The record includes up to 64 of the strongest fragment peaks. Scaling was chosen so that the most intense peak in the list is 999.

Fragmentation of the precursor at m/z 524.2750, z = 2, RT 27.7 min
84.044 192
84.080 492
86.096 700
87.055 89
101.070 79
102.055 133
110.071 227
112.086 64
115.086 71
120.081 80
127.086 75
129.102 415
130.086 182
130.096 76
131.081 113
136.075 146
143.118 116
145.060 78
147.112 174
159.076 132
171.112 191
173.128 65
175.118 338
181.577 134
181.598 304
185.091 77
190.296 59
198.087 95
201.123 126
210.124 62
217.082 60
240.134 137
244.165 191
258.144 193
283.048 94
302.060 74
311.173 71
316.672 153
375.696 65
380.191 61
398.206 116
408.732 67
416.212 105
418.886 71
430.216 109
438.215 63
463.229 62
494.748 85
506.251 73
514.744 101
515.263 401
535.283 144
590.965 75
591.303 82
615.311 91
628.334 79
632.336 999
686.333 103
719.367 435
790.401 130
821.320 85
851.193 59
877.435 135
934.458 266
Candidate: LGSASPSSSVR
Match confidence: 99%
Calculated mass: 1046.5356 Da
Mass error: -0.2 ppm
Bonds covered: 7 of 10
Protein: Peripherin (PRPH, P41219)
Location: 46-56
Neutral mass: 1046.535 Da
Peptide ends: one end was not made by the enzyme
Stretches of unproven order: S7-V10
Explained peaks: Imm-L/I = 86.10, Imm-R-NH3 = 112.09, internal-SA-CO = 131.08, a2 = 143.12, internal-GS = 145.06, internal-SA = 159.08, b2 = 171.11, y1 = 175.12, internal-SP = 185.09, b3-H2O = 240.13, b3 = 258.14, b4-H2O = 311.17, y6^2+ = 316.67, b5-H2O = 398.21, b5 = 416.21, y9-H2O^2+ = 430.22, parent-H2O^2+ = 515.26, y5 = 535.28, y6-NH3 = 615.31, y6 = 632.34, y7 = 719.37, y8 = 790.40, y9 = 877.44, y10 = 934.46

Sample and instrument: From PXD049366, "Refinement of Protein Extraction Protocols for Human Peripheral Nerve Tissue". The biological source of the sample is Homo sapiens. Sample conditions: material: sural nerve tissue, fresh frozen; extract: RIPA buffer then 8 M urea, Bullet Blender; dose: 4700 µg tissue. The enzyme used for digestion was trypsin. Fragmentation: HCD; instrument: Orbitrap Eclipse.